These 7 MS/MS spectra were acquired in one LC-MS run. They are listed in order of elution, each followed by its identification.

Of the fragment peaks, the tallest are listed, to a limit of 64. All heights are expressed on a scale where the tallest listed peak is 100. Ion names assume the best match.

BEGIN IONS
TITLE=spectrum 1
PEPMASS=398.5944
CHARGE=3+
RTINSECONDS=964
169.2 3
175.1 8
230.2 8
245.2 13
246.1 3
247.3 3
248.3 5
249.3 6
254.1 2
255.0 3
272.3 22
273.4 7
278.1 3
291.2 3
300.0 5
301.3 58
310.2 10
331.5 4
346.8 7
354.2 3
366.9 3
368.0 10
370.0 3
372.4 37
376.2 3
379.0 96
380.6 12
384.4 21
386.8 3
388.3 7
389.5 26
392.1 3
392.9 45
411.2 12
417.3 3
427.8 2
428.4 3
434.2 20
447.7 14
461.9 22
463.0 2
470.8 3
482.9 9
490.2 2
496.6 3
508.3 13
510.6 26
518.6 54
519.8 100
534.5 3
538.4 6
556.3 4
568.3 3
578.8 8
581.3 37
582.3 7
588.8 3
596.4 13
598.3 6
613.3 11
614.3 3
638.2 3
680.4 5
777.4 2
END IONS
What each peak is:
175.1: y1
272.3: y2
301.3: b1
372.4: a2
392.9: parent-H2O 3+
411.2: y3-NH3
428.4: y3
447.7: y7 2+
461.9: b6 2+
510.6: b7 2+
596.4: b4
598.3: y4
Likeliest peptide: [TMT6plex]-AVPVK[Acetyl]RPR
Conf.: confident, 99%
Mass error: +0.5 ppm

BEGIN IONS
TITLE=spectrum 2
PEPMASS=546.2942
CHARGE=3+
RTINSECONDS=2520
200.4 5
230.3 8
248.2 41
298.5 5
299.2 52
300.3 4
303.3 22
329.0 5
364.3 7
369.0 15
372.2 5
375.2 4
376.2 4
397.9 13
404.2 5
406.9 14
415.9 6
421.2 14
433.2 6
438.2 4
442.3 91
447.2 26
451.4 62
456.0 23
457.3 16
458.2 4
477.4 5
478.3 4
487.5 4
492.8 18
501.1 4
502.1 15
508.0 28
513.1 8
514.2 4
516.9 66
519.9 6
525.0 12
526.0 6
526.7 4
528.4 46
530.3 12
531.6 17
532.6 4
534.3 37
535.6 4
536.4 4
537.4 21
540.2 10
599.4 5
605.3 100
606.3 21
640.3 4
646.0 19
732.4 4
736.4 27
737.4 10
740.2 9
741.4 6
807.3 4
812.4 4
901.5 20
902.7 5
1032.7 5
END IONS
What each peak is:
299.2: y7 3+
303.3: y4 2+
369.0: y5 2+
404.2: y6 2+
406.9: b6-H2O 2+
415.9: b6 2+
442.3: b7-H2O 2+
451.4: b7 2+
508.0: b8-H2O 2+ or y3
516.9: b8 2+
519.9: y9 2+
540.2: parent-H2O 3+
599.4: b3
605.3: y4
606.3: y4 isotope
640.3: y11 2+
736.4: y5
737.4: y5 isotope
807.3: y6
812.4: b6-H2O
901.5: b7
1032.7: b8
Likeliest peptide: [TMT6plex]-QQIGSSAMPYK[Acetyl]R
Conf.: confident, 99%
Mass error: +0.1 ppm

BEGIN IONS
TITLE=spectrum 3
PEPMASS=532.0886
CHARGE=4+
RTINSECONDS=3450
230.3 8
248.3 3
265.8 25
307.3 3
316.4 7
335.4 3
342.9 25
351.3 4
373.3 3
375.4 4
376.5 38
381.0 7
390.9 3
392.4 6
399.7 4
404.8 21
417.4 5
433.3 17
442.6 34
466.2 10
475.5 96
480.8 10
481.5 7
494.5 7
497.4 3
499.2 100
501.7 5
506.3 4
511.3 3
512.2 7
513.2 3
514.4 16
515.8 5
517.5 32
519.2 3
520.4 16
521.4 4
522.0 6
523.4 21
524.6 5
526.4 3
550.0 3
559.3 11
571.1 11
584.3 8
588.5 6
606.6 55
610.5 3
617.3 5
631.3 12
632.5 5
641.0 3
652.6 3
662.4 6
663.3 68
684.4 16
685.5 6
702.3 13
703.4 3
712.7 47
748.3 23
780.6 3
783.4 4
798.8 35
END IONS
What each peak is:
265.8: y3 2+
376.5: y1
433.3: y2
442.6: b9 3+
475.5: b10 3+
499.2: b11 3+
559.3: a1 or b13-H2O 3+
571.1: b7 2+
606.6: b8 2+
631.3: y4
632.5: y4 isotope
663.3: b9 2+
684.4: y5-H2O
685.5: y5-H2O isotope
702.3: y5
703.4: y5 isotope
712.7: b10 2+
748.3: b11 2+
798.8: b12 2+
Likeliest peptide: [TMT6plex]-K[TMT6plex]GATPGK[Acetyl]ALVATPGK[TMT6plex]
Conf.: confident, 99%
Mass error: +0.7 ppm

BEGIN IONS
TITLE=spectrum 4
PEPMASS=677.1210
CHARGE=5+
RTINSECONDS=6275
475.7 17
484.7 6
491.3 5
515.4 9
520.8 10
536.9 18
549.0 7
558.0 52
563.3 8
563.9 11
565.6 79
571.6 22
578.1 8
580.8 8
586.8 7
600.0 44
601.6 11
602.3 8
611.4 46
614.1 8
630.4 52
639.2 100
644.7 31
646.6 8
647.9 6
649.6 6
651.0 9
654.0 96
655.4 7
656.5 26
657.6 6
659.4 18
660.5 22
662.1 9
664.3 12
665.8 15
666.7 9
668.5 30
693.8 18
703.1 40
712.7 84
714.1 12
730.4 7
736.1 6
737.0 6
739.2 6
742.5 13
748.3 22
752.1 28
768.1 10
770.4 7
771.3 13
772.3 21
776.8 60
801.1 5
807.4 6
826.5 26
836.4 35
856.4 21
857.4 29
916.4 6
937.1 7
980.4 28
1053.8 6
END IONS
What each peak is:
536.9: y7 2+
571.6: y13 3+
654.0: b14 3+
656.5: b8 2+
772.3: y4-NH3 or b10 2+
776.8: y12 2+
836.4: b11 2+
856.4: y13 2+
980.4: b14 2+
Likeliest peptide: [TMT6plex]-TWHPEHFFC[Carbamidomethyl]AQC[Carbamidomethyl]GAFFGPEGFHEK[TMT6plex]
Conf.: fairly confident, 90%
Mass error: -0.1 ppm

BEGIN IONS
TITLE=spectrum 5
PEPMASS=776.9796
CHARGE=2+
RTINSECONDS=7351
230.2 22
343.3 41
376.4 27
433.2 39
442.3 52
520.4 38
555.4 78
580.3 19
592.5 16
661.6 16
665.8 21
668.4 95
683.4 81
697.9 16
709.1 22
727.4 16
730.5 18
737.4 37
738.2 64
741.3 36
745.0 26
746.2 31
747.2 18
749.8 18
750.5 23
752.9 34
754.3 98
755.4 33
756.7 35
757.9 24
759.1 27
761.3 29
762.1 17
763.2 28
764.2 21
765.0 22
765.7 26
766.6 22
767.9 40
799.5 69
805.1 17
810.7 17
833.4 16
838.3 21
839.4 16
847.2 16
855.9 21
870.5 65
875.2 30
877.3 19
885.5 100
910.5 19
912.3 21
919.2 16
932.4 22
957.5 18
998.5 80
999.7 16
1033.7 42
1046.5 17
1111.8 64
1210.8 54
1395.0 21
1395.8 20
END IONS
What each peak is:
343.3: b1
376.4: y1
433.2: y2
442.3: b2
520.4: y3
555.4: b3
668.4: b4
683.4: y4
754.3: y5
755.4: y5 isotope
767.9: parent-H2O 2+
799.5: b5
870.5: b6
885.5: y6
998.5: y7
1033.7: b7
1111.8: y8
1210.8: y9
Likeliest peptide: [TMT6plex]-IVLLMAYSGK[TMT6plex]
Conf.: confident, 99%
Mass error: -1.1 ppm

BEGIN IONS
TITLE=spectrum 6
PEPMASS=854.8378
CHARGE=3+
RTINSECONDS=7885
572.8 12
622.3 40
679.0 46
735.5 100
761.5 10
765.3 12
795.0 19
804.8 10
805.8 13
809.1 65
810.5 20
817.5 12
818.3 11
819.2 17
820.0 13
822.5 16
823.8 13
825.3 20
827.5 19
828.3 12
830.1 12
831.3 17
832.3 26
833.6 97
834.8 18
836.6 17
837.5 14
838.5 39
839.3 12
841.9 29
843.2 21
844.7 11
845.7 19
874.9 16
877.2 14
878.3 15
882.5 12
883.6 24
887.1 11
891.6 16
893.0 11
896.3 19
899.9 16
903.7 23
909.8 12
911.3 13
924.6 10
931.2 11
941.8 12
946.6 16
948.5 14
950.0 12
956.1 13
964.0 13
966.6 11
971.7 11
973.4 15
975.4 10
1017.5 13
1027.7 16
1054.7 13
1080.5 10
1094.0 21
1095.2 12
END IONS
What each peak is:
622.3: y3 or b9 2+
679.0: b10 2+
735.5: b11 2+
809.1: b12 2+
823.8: y12 2+
833.6: y5
946.6: y6
Likeliest peptide: [TMT6plex]-HLANHDVQVILFLPNFVK[TMT6plex]
Conf.: fairly confident, 90%
Mass error: +1.1 ppm

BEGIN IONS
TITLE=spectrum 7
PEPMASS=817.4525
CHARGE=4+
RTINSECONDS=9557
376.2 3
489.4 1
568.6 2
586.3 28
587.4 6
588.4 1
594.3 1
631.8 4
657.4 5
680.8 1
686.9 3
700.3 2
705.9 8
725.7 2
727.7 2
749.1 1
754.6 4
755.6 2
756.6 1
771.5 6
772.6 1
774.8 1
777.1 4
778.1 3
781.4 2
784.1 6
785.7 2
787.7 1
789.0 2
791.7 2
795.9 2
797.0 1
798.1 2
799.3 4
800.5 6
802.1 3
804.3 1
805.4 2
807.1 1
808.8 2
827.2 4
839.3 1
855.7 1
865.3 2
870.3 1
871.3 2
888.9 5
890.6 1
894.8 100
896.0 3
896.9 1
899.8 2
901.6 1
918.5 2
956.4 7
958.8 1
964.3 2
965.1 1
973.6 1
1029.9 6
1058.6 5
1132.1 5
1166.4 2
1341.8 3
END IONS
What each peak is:
376.2: y1
586.3: y3
587.4: y3 isotope
705.9: b17 3+
777.1: b11 2+
894.8: b22 3+
Likeliest peptide: [TMT6plex]-SK[TMT6plex]PFAFGNSSATGSLFGFSFNAPLK[TMT6plex]
Conf.: confident, 99%
Mass error: +2.0 ppm

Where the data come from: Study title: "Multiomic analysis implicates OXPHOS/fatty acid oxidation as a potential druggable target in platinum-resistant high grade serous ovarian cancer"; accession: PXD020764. The sample material stems from Homo sapiens. Sample details: material: cells; health: high grade serous ovarian cancer; extract: acetyl-lysine peptide enrichment (acetylome); multiplexed conditions: cell line pairs (platinum-sensitive and resistant), carboplatin 8 h, 24 h or vehicle, plus bridge channel. Proteolysis was carried out with trypsin. MS instrument: Orbitrap Fusion | fragmentation: CID. Fragment m/z values are accurate only to about 0.5.